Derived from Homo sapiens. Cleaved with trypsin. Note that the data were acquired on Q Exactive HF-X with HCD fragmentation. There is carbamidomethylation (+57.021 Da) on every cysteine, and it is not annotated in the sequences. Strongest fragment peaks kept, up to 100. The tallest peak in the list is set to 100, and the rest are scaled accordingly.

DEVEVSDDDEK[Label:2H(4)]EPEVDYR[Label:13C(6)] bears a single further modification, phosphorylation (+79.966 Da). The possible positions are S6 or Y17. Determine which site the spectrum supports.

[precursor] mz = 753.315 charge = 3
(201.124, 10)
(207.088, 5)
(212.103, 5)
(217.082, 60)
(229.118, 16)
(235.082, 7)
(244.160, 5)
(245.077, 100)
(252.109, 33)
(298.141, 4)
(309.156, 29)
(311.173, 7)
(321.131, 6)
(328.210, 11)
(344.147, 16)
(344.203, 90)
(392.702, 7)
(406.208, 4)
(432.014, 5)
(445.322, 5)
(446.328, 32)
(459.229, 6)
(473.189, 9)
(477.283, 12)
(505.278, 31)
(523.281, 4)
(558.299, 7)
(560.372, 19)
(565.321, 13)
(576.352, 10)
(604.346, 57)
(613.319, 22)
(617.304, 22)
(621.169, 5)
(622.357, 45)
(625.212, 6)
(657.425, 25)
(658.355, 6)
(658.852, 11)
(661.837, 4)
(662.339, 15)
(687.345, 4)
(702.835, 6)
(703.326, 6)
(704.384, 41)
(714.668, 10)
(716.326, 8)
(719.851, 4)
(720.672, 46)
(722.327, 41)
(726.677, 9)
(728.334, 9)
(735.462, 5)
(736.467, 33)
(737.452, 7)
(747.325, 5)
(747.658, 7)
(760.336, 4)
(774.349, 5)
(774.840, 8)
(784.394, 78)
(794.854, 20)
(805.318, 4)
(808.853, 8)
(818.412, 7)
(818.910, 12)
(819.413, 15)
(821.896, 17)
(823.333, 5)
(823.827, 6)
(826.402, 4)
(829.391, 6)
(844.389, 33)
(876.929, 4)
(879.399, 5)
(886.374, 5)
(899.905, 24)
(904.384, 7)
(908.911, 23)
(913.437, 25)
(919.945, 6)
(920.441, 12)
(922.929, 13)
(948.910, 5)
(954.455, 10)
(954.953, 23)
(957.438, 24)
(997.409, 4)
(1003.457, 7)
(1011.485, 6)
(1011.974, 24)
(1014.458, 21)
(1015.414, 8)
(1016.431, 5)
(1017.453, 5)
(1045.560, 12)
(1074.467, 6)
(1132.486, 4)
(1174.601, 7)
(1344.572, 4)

With the modification at S6, the peptide reads DEVEVS[Phospho]DDDEK[Label:2H(4)]EPEVDYR[Label:13C(6)]. Compatible with y2+ at 344.203, y6+ at 784.394 and y7+ at 913.437: S6. Not compatible: Y17.

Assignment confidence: 99%
Annotation:
- 344.203: y2+
- 459.229: y3+
- 558.299: y4+
- 687.345: y5+
- 784.394: y6+
- 392.702: y6++
- 913.437: y7+
- 1045.560: y8+
- 523.281: y8++
- 1174.601: y9+
- 702.835: y11++
- 760.336: y12++
- 245.077: b2+
- 344.147: b3+
- 473.189: b4+
- 794.854: y13-H3PO4++
- 844.389: y14-H3PO4++
- 908.911: y15-H3PO4++
- 217.082: a2+